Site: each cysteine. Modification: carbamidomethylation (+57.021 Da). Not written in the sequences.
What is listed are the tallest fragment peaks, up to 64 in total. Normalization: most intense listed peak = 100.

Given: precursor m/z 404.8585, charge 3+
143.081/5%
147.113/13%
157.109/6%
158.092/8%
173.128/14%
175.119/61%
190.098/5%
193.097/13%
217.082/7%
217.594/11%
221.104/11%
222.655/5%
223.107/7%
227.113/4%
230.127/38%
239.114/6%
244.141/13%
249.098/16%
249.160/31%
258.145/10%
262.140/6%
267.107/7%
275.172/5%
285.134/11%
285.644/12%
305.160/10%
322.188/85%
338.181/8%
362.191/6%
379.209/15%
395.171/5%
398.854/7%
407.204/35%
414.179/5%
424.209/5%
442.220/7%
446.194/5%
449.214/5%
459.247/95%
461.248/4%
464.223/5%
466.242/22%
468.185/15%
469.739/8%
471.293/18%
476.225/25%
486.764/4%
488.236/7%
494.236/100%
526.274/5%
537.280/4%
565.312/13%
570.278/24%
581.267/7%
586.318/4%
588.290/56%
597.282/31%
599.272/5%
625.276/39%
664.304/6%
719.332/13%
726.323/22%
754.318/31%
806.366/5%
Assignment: RSYSMEHFR, probability 99%
Molecular formula: C52H77N17O15S
Theoretical neutral mass: 1211.5506 Da
Mass error: +2.5 ppm
Backbone bonds with an ion: 7 of 8
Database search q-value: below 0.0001
Labelled peaks: {"175.119": "y1+", "322.188": "y2+", "459.247": "y3+", "230.127": "y3++", "588.290": "y4+", "719.332": "y5+", "806.366": "y6+", "244.141": "b2+", "407.204": "b3+", "494.236": "b4+", "625.276": "b5+", "754.318": "b6+", "446.194": "b7++", "157.109": "y1-H2O+", "158.092": "y1-NH3+", "305.160": "y2-NH3+", "442.220": "y3-NH3+", "570.278": "y4-H2O+", "285.644": "y4-H2O++", "395.171": "y6-NH3++", "227.113": "b2-NH3+", "476.225": "b4-H2O+", "379.209": "a3+", "466.242": "a4+", "597.282": "a5+", "726.323": "a6+", "398.854": "precursor-H2O+++", "239.114": "int EH-CO", "249.098": "int EH-H2O", "267.107": "int EH", "285.134": "int HF", "414.179": "int EHF"}

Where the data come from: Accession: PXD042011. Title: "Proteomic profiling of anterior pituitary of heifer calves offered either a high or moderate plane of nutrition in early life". The sample is from Bos taurus. Sample conditions: material: anterior pituitary; treatment: high plane of nutrition; time: 21 weeks of age. The peptides come from proteins digested with trypsin. Instrument: Q Exactive HF, HCD.